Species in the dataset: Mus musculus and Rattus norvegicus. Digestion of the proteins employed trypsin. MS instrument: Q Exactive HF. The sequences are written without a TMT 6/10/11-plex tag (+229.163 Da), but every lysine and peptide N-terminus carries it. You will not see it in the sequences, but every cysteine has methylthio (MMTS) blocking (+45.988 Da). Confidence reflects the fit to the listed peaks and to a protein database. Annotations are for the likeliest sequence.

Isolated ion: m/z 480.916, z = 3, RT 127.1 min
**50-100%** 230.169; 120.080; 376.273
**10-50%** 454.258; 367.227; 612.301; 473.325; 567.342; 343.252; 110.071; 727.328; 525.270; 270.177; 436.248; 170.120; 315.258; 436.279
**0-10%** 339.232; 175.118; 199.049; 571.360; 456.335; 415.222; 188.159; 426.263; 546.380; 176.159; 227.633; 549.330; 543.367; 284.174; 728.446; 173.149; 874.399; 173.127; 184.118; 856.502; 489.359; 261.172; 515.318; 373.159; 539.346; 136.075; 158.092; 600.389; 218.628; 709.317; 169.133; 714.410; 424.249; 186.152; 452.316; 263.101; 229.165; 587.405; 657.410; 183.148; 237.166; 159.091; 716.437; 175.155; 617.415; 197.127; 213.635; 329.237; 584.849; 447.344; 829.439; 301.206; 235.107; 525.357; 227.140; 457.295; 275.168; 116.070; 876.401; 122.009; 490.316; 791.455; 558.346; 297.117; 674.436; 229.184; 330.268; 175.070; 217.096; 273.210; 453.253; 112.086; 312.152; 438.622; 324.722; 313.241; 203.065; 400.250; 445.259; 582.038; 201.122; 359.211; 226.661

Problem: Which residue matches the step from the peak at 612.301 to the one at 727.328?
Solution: With a residue mass of 115.027, aspartate (D) matches the gap of 115.027.

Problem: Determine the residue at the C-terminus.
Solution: Lysine, written K.

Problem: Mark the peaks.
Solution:
376.273 → y1 +K
525.270 → y2 +C
612.301 → y3 +S
727.328 → y4 +D
874.399 → y5 +F
367.227 → b1 +H
184.118 → b1²⁺
454.258 → b2 +S
227.633 → b2²⁺
567.342 → b3 +L
284.174 → b3²⁺
714.410 → b4 +F
829.439 → b5 +D
415.222 → b5²⁺
709.317 → y4-H2O
436.248 → b2-H2O
218.628 → b2-H2O²⁺
549.330 → b3-H2O
275.168 → b3-H2O²⁺
339.232 → a1
426.263 → a2
539.346 → a3
173.127 → SL-CO internal
175.070 → DS-CO internal
201.122 → SL internal
203.065 → DS internal
235.107 → FD-CO internal
263.101 → FD internal
110.071 → immonium H
120.080 → immonium F
230.169 → cleaved tag

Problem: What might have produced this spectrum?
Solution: HSLFDSCK
P(correct): 0.99
Competing matches: none
Probable second peptide in the scan: IISGQQLPK (3+, m/z 481.31): b2 456.335, y2 473.325, b3 543.367, b4 600.389, b5 728.446, b6 856.502